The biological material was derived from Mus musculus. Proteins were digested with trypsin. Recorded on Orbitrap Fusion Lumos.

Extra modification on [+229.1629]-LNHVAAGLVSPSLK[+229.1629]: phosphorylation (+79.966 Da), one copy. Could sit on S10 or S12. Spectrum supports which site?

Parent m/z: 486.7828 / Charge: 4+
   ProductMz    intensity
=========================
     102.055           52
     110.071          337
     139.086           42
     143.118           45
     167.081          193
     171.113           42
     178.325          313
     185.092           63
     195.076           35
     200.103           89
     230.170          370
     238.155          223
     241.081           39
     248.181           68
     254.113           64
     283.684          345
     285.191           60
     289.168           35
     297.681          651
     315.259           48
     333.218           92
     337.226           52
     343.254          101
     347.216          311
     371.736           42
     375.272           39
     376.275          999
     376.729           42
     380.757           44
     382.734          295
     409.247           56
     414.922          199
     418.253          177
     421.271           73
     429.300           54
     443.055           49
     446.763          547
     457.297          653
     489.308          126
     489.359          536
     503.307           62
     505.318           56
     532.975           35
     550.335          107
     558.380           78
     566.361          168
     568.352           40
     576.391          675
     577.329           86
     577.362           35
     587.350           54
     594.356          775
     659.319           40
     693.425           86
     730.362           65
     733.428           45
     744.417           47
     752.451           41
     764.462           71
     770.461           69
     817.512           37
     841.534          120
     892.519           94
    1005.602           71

The ions y4++ at 337.226 and y3 at 576.391 fit S10 and not S12. The modified residue is S10: [+229.1629]-LNHVAAGLVS[+79.9663]PSLK[+229.1629].

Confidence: 0.99
Assignments:
| m/z | ion |
|---|---|
| 376.275 | y1 |
| 594.356 | b3 |
| 576.391 | y3 |
| 457.297 | b2 |
| 297.681 | b3++ |
| 446.763 | b7++ |
| 489.359 | y2 |
| 230.170 | tag ion |
| 110.071 | immonium H |
| 347.216 | b4++ |
| 382.734 | b5++ |
| 167.081 | int PS-H2O |
| 418.253 | b6++ |
| 566.361 | a3 |
| 841.534 | y6-H3PO4 |
| 343.254 | b1 |
| 892.519 | b7 |
| 200.103 | int AAG |
| 577.329 | b3-NH3 |
| 693.425 | b4 |
| 558.380 | y3-H2O |
| 421.271 | y6-H3PO4++ |
| 1005.602 | b8 |
| 764.462 | b5 |
| 185.092 | int PS |
| 503.307 | b8++ |
| 409.247 | b6-H2O++ |
| 587.350 | b10-H3PO4++ |
| 429.300 | a2 |
| 337.226 | y4++ |
| 315.259 | a1 |
| 744.417 | y12++ |
| 143.118 | int VA-CO |
| 371.736 | y5-H3PO4++ |
| 171.113 | int VA |
| 752.451 | y13-H3PO4++ |
| 577.362 | y10-H3PO4++ |
| 289.168 | b3-NH3++ |